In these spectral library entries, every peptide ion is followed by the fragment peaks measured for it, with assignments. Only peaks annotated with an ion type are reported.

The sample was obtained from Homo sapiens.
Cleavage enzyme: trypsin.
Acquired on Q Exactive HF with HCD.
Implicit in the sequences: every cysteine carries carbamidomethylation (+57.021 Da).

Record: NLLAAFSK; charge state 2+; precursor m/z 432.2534
- 84.081[9] "immonium K-NH3"
- 86.097[100] "immonium L/I"
- 87.056[13] "a1+"
- 120.081[31] "immonium F"
- 129.102[14] "y1-H2O+"
- 130.086[5] "y1-NH3+"
- 143.082[5] "AA internal"
- 147.113[12] "y1+"
- 185.129[4] "LA internal"
- 200.139[74] "a2+"
- 216.134[4] "y2-H2O+"
- 228.134[18] "b2+"
- 234.145[16] "y2+"
- 256.166[8] "LAA internal"
- 341.219[8] "b3+"
- 381.214[14] "y3+"
- 452.251[11] "y4+"
- 523.289[28] "y5+"
- 636.372[30] "y6+"
Reliability: confident, 99%

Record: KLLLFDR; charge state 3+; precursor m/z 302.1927
- 84.081[40] "immonium K-NH3"
- 86.097[100] "immonium L/I"
- 88.040[1] "immonium D"
- 101.108[5] "a1+"
- 112.087[1] "immonium R-NH3"
- 120.081[61] "immonium F"
- 158.092[4] "y1-NH3+"
- 175.119[35] "y1+"
- 199.180[2] "LL-CO internal"
- 214.191[2] "a2+"
- 219.111[5] "y3++"
- 224.176[4] "b2-H2O+"
- 225.160[4] "b2-NH3+"
- 227.176[2] "LL internal"
- 235.107[1] "FD-CO internal"
- 242.186[5] "b2+"
- 263.103[2] "FD internal"
- 273.119[6] "y2-NH3+"
- 290.146[33] "y2+"
- 327.276[5] "a3+"
- 337.260[12] "b3-H2O+"
- 338.242[6] "b3-NH3+"
- 355.271[25] "b3+"
- 420.187[3] "y3-NH3+"
- 437.214[43] "y3+"
- 440.359[3] "a4+"
- 450.346[1] "b4-H2O+"
- 468.355[7] "b4+"
- 550.299[3] "y4+"
Reliability: confident, 99%

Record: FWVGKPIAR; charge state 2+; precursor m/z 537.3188
- 84.081[18] "immonium K-NH3"
- 86.097[100] "immonium L/I"
- 120.081[40] "immonium F"
- 159.092[8] "immonium W"
- 175.119[19] "y1+"
- 186.123[6] "GK internal"
- 306.160[25] "a2+"
- 334.156[31] "b2+"
- 370.744[5] "y7++"
- 439.266[4] "y4-NH3+"
- 456.293[22] "y4+"
- 463.785[6] "y8++"
- 584.387[4] "y5+"
- 641.410[44] "y6+"
- 740.479[48] "y7+"
Reliability: confident, 99%

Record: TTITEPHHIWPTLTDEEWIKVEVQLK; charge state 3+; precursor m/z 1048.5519
- 235.120[16] "PH internal"
- 260.197[29] "y2+"
- 298.177[26] "b3-H2O+"
- 388.257[14] "y3+"
- 399.225[15] "b4-H2O+"
- 485.264[16] "PHHI internal"
- 487.326[27] "y4+"
- 528.268[25] "b5-H2O+"
- 571.850[15] "y9++"
- 616.370[33] "y5+"
- 671.343[23] "PHHIW internal"
- 698.852[17] "b12-H2O++"
- 700.891[14] "y11++"
- 715.447[45] "y6+"
- 843.531[82] "y7+"
- 872.430[15] "b15++"
- 889.454[18] "a8+"
- 917.449[40] "b8+"
- 936.952[14] "b16++"
- 956.621[52] "y8+"
- 964.526[45] "y16++"
- 1001.483[42] "b17++"
- 1057.563[33] "y17++"
- 1094.524[19] "b18++"
- 1142.711[39] "y9+"
- 1151.080[14] "b19++"
- 1182.647[18] "y19++"
- 1198.591[19] "b10-H2O+"
- 1216.611[100] "b10+"
- 1271.737[23] "y10+"
- 1299.691[29] "y21++"
- 1400.784[18] "y11+"
- 1414.746[20] "y23++"
- 1515.808[20] "y12+"
- 1616.855[37] "y13+"
- 1743.870[17] "b15+"
- 1928.047[31] "y16+"
- 2001.979[21] "b17+"
- 2114.122[15] "y17+"
Reliability: confident, 99%